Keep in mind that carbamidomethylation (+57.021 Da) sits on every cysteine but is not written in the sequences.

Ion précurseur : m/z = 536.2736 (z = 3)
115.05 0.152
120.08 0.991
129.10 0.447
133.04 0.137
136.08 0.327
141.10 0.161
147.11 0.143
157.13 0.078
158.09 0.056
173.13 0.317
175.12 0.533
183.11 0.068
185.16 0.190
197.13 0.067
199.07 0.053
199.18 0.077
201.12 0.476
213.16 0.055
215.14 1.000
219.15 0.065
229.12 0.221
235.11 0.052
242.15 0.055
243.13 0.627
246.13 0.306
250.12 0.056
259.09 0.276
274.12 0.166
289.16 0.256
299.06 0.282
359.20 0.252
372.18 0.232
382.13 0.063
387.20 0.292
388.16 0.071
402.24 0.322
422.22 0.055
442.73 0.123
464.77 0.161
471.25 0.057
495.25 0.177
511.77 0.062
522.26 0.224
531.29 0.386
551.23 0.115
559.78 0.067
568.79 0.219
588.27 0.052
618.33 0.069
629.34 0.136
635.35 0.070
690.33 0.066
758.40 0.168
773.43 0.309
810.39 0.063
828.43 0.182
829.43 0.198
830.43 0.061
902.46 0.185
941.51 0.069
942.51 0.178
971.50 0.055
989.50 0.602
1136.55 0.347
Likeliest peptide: LEEVFSEK[GG]ELNR
Conf.: 0.99
Close rivals: n/a
Modifications: a diglycine remnant of ubiquitin on K8; Molecular formula: C69H111N19O25; Error: -0.5 ppm; Share of listed intensity explained: 54%; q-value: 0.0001; Protein: Geranylgeranyl transferase type-1 subunit beta (Pggt1b, Q8BUY9); Neutral mass: 1605.799 Da
Matched peaks:
120.08	immonium F
158.09	y1-NH3
175.12	y1
201.12	int. EV-CO
215.14	a2
229.12	int. EV
235.11	int. FS
243.13	b2
259.09	int. EE
289.16	y2
372.18	b3
402.24	y3
442.73	y6-H2O^2
471.25	b4
495.25	y7^2
531.29	y4
559.78	y8-H2O^2
568.79	y8^2
618.33	y9^2
773.43	y5
902.46	y6
989.50	y7

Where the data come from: Origin (species): Mus musculus. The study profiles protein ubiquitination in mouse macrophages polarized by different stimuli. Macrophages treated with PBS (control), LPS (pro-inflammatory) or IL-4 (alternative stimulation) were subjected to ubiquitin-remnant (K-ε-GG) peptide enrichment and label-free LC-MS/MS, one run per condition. Urea lysis, DTT reduction, iodoacetamide alkylation, trypsin digestion, C18 desalting, K-ε-GG antibody enrichment (PTMScan); nanoLC on 30 cm C18 column, Q Exactive Plus data-dependent top 10, positive mode. Experimental condition: material: macrophages; treatment: vehicle (PBS); extract: K-ε-GG ubiquitin remnant peptide enrichment. Proteolytic enzyme: trypsin. Peptides were fragmented with HCD.